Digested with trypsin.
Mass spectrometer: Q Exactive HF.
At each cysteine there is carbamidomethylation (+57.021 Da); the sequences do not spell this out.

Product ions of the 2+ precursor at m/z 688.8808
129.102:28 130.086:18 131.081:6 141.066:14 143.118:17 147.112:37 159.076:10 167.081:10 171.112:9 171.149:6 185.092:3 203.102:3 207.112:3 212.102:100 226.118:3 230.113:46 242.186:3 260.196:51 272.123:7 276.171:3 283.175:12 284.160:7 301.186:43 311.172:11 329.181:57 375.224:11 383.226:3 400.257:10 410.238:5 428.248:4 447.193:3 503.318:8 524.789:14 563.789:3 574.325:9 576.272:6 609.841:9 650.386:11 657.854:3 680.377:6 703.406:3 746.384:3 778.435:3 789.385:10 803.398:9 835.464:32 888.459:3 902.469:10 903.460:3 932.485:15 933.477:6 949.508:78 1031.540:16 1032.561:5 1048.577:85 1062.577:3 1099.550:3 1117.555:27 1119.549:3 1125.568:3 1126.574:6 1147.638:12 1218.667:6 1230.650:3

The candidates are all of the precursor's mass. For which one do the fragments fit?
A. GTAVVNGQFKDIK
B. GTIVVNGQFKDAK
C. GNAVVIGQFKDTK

A; GTAVVNGQFKDIK. How many b and y ions does each candidate match? 20 for A, 5 for B and 2 for C.

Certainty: 0.99
Ion assignments: 129.102 y1-H2O, 130.086 y1-NH3, 131.081 a2, 141.066 b2-H2O, 143.118 AV-CO internal, 147.112 y1, 159.076 b2, 171.112 AV internal, 212.102 b3-H2O, 230.113 b3, 242.186 y2-H2O, 260.196 y2, 276.171 FK internal, 301.186 a4, 311.172 b4-H2O, 329.181 b4, 375.224 y3, 400.257 a5, 410.238 b5-H2O, 428.248 b5, 503.318 y4, 524.789 y9^2, 574.325 y10^2, 609.841 y11^2, 650.386 y5, 778.435 y6, 835.464 y7, 932.485 y8-NH3, 949.508 y8, 1031.540 y9-NH3, 1048.577 y9, 1099.550 b11-H2O, 1117.555 b11, 1147.638 y10, 1218.667 y11, 1230.650 b12